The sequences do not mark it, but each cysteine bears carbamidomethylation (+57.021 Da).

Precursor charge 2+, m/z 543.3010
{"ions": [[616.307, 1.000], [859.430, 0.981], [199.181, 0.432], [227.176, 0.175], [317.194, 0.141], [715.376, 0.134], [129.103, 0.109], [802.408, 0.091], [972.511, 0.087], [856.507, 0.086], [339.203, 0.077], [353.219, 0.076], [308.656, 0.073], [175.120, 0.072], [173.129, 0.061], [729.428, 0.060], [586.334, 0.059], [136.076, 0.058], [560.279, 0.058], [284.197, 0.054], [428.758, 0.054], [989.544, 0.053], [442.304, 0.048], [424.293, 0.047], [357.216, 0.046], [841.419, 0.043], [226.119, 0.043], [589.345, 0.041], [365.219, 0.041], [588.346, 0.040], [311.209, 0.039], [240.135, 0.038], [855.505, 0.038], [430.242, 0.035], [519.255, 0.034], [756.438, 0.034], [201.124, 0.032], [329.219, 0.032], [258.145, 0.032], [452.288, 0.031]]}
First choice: LLGSVPSDAAR
Confidence: 0.99
PTMs: none
Formula: C46H80N14O16
Mass error: -0.2 ppm
Explained intensity: 76%
Bond coverage: 8 of 10
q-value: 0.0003
Precursor neutral mass: 1084.587 Da
Fragment annotation: {"y6": 616.307, "y9": 859.430, "a2": 199.181, "b2": 227.176, "y3": 317.194, "y7": 715.376, "y8": 802.408, "y10": 972.511, "b4-H2O": 353.219, "y6^2+": 308.656, "y1": 175.120, "b3": 284.197, "internal LGSV": 357.216, "y9-H2O": 841.419, "internal LGS-H2O": 240.135, "y5": 519.255, "internal LGS": 258.145, "b5-H2O": 452.288}

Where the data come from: Proteolysis: trypsin. Instrument: Q Exactive; fragmentation: HCD.